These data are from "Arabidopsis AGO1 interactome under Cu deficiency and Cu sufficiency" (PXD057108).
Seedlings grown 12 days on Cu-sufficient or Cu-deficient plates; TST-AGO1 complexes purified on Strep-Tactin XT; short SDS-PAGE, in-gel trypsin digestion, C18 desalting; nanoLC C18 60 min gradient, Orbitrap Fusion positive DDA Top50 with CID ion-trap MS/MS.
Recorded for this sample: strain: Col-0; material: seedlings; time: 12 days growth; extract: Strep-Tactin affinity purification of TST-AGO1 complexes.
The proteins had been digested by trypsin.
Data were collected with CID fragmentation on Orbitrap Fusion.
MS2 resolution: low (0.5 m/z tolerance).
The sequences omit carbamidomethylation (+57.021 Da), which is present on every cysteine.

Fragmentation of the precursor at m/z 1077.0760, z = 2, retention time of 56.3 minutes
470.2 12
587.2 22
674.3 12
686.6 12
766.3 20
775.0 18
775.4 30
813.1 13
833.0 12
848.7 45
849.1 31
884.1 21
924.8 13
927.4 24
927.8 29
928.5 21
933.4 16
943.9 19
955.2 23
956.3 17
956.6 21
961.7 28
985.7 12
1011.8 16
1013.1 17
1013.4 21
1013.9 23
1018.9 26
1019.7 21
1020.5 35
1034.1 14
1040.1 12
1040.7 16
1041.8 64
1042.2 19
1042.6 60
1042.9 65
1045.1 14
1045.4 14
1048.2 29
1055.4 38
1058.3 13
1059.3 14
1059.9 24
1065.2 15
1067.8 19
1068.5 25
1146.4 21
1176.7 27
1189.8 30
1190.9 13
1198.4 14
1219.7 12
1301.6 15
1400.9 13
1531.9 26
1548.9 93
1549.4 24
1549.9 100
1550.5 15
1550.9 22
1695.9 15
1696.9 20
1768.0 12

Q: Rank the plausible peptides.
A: TSVVAFPFDFDKAQSIRPK, probability 0.99

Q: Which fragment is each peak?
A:
1548.9  y13
1042.9  y9
848.7  y14++
775.4  y13++
1189.8  y10
927.8  y8
1531.9  y13-NH3
884.1  y15++
1695.9  y14
1190.9  y10 isotope
674.3  a7

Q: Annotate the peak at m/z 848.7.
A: The m/z 848.7 peak is y14++, meaning the last 14 residues (FPFDFDKAQSIRPK), charge 2+.

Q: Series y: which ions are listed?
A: y8, y9, y10, y13, y14 and y15.

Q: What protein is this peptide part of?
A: Acetyl-CoA carboxylase 1 (ACC1, Q38970), residues 409 to 427 (not unique: other genes encoding it, 3).